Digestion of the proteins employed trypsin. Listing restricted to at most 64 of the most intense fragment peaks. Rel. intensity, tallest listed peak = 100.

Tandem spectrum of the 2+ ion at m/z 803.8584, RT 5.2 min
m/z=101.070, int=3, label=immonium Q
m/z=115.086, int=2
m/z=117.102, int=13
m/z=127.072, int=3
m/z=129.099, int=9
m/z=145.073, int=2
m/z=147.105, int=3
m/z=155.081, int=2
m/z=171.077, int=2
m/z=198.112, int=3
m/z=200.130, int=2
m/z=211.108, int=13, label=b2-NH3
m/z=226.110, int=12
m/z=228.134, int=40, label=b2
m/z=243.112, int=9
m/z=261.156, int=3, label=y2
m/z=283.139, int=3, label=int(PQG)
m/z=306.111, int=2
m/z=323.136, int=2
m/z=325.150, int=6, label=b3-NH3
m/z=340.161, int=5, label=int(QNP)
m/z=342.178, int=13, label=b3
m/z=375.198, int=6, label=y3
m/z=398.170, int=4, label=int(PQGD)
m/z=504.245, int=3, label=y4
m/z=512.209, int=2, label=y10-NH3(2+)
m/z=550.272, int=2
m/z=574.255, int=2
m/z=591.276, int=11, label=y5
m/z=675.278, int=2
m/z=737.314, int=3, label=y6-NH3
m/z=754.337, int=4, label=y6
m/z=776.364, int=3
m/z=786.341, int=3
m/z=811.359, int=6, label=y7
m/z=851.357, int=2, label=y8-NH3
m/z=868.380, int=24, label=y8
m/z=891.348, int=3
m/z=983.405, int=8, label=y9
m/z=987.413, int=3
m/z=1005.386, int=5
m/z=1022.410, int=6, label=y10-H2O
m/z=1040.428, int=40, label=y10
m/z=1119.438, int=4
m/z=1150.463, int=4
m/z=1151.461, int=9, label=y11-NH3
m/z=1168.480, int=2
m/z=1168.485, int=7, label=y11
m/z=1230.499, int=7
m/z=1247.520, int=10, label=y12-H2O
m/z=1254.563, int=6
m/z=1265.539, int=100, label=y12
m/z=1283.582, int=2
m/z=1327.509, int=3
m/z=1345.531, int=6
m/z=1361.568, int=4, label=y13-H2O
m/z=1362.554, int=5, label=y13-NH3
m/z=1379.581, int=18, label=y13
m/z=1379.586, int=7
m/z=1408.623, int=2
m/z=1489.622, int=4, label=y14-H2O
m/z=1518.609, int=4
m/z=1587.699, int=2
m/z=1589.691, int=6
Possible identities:
#1 VQNPQGDGGYSENNK (high)
Calculated mass: 1605.7019 Da | Precursor error: +0.2 ppm | Matched intensity: 71% | Bonds covered: 12 of 14 | Neutral mass: 1605.702 Da